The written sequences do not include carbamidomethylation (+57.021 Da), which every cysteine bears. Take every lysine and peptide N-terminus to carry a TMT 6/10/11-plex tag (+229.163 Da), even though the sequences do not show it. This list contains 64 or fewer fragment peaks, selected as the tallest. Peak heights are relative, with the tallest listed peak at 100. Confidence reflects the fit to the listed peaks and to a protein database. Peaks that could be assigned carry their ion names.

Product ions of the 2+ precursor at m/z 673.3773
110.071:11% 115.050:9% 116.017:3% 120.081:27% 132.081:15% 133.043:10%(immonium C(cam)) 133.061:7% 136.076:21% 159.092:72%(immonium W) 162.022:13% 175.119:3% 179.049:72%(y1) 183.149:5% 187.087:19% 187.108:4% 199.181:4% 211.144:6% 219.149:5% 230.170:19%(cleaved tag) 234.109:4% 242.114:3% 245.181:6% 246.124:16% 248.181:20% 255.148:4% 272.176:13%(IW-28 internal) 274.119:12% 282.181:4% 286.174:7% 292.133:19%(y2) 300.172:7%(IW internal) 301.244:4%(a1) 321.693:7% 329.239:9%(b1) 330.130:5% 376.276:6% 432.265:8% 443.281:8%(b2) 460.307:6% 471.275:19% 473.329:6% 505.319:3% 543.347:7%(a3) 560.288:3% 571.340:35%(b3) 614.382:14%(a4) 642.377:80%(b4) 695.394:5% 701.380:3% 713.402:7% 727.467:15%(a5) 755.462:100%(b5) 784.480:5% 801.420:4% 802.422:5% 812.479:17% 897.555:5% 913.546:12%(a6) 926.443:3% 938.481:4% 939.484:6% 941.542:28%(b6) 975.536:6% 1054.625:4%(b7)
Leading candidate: VNQAIWLLC (confidence 99%)
Modifications: only the fixed ones
Chemical formula: C59[13C]4H101N14[15N]O15S
Monoisotopic mass: 1344.7427 Da
Error: -2.0 ppm
Intensity explained: 59%
Bonds covered: 8 of 8
Source protein: Small ribosomal subunit protein uS7 (RPS5, P46782)
Location: 147-155
Protein's organism: Homo sapiens
Termini: one end was not made by the enzyme
Stretches of unproven order: none

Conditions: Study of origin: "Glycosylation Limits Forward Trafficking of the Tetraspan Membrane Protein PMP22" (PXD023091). Sample species: Homo sapiens. Experimental condition: strain: HEK293; material: cell lysate; treatment: anti-myc co-immunoprecipitation (PMP22 bait); extract: anti-myc immunoprecipitate; method: TMT 6-plex, MudPIT LC-MS/MS. The sample was digested using trypsin. The method of fragmentation was HCD.